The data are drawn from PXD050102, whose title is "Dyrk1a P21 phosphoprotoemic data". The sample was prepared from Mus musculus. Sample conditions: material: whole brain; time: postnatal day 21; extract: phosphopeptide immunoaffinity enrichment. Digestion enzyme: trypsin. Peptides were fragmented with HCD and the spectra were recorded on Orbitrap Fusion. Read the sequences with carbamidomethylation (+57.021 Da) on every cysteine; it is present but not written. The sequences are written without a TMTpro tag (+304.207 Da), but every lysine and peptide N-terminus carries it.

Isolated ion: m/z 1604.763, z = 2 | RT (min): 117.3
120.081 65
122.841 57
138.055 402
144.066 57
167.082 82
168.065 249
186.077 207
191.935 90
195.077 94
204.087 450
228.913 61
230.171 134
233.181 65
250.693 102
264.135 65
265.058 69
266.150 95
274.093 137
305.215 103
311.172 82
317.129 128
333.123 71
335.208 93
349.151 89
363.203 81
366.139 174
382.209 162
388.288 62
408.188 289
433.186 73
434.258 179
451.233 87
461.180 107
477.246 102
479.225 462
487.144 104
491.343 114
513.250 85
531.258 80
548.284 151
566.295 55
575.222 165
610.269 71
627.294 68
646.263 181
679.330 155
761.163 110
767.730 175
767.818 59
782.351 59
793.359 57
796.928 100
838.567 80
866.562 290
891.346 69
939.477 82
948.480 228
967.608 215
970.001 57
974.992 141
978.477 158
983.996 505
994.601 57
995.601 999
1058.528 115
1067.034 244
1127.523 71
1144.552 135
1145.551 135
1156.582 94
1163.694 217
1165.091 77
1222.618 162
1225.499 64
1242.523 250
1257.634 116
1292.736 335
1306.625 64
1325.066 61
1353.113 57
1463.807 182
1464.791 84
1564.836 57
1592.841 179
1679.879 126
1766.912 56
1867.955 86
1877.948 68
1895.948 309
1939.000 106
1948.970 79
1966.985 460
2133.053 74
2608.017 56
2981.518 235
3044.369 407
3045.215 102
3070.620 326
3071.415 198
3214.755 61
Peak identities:
ion	m/z
immonium F	120.081
int. PS(+79.97)	265.058
whole tag	305.215
int. PVN	311.172
int. NAM	317.129
int. MNS	333.123
int. NSF	349.151
int. PVNA	382.209
b1	434.258
int. PS(+79.97)PV	461.180
int. PVNAM	513.250
int. PS(+79.97)PVN	575.222
int. PVNAMN	627.294
int. PS(+79.97)PVNA	646.263
y7	782.351
a2	838.567
b2	866.562
b12-H2O^2	939.477
b12^2	948.480
a3	967.608
b13-H2O^2	974.992
y9	978.477
b13^2	983.996
b3	995.601
b15-H3PO4^2	1067.034
y11-H3PO4	1144.552
y11-H3PO4 M+1	1145.551
b5	1163.694
b17-H3PO4^2	1165.091
y11-NH3	1225.499
y11	1242.523
b19-H3PO4^2	1257.634
b6	1292.736
b19^2	1306.625
b8	1463.807
b9	1592.841
b10	1679.879
b11	1766.912
a12	1867.955
b12-H2O	1877.948
b12	1895.948
a13	1939.000
b13-H2O	1948.970
b13	1966.985
b15-H3PO4	2133.053
Leading candidate: EKEPAEGNESSEAPS(+79.97)PVNAMNSFV - almost certain, 99%
Mods: phosphorylation on S15; Chemical formula: C121[13C]14H213N30[15N]4O51PS; Theoretical neutral mass: 3207.4928 Da; Cleavages seen: 14 of 23; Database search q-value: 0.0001